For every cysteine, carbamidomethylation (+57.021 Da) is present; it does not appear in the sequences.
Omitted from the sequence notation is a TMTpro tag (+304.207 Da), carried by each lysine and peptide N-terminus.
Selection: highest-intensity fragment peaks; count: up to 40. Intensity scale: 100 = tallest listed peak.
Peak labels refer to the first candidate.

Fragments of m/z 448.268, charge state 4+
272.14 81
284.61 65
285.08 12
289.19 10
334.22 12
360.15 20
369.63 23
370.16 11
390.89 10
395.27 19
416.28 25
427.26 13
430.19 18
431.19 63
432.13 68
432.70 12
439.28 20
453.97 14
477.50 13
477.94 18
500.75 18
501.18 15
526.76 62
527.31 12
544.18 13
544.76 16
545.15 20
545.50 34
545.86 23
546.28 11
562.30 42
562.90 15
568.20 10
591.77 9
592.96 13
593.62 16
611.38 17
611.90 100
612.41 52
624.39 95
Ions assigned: y6^2 = 284.61 | y3 = 289.19 | y7^2 = 334.22 | y4 = 360.15 | y8^2 or b1^2 = 369.63 | y9^2 = 427.26 | y5 = 431.19 | y10^2 or b8^3 = 477.94 | y11^2 or b4^2 = 527.31 | b5^2 = 562.30 | y6 = 568.20 | b6^2 = 611.90
Proposed peptide: KVTDAVHAAGGR (99%)
Elemental formula: C65[13C]14H134N20[15N]4O22; Explained intensity: 35%; Cleavages seen: 6 of 11; Protein match: 2,4-dienoyl-CoA reductase [NADPH] (KY5_1781c, A0A291Q514)

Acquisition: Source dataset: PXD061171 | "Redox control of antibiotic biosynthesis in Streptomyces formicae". The sample originates from Streptomyces formicae. Sample details: material: whole-cell biomass; medium: SFM agar; time: 5 days growth. The peptides come from proteins digested with trypsin. Instrument: Orbitrap Eclipse (fragmentation by CID). Expect fragment mass errors of up to 0.5 m/z.